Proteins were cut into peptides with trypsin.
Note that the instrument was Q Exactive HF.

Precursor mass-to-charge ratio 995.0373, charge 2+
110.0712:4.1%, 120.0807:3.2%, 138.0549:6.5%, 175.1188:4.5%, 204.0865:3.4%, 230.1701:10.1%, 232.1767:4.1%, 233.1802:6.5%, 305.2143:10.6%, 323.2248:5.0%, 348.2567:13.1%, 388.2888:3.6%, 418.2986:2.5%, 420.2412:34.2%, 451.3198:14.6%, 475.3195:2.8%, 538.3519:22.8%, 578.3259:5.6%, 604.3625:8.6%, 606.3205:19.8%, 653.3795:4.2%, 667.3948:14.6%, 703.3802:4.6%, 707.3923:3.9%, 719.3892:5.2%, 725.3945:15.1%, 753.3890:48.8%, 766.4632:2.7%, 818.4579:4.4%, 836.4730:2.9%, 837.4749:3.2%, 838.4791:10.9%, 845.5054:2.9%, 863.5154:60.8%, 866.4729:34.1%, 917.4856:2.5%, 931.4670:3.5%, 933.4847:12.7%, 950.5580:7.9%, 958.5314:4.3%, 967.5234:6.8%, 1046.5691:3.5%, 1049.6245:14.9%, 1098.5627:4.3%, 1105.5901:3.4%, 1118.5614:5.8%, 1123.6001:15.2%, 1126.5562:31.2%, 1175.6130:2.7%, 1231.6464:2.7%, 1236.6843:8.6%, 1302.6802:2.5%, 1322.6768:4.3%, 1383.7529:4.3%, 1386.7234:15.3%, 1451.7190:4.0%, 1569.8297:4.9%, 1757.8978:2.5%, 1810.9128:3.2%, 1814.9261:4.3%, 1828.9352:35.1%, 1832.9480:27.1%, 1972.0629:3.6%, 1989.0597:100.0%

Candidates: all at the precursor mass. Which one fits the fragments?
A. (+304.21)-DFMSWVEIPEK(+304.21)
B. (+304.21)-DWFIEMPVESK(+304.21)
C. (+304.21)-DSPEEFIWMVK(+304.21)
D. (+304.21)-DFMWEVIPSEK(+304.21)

B fits best. Count the b and y ions that match: 3 for A, 16 for B, 3 for C and 5 for D.

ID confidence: very high
Annotation: {"120.0807": "immonium F", "305.2143": "whole tag", "420.2412": "b1", "451.3198": "y1", "538.3519": "y2", "578.3259": "a2", "606.3205": "b2", "667.3948": "y3", "725.3945": "a3", "753.3890": "b3", "766.4632": "y4", "838.4791": "a4", "845.5054": "y5-H2O", "863.5154": "y5", "866.4729": "b4", "1098.5627": "a6", "1105.5901": "y7-H2O", "1123.6001": "y7", "1126.5562": "b6", "1236.6843": "y8", "1322.6768": "b8", "1383.7529": "y9", "1451.7190": "b9", "1569.8297": "y10", "1989.0597": "precursor"}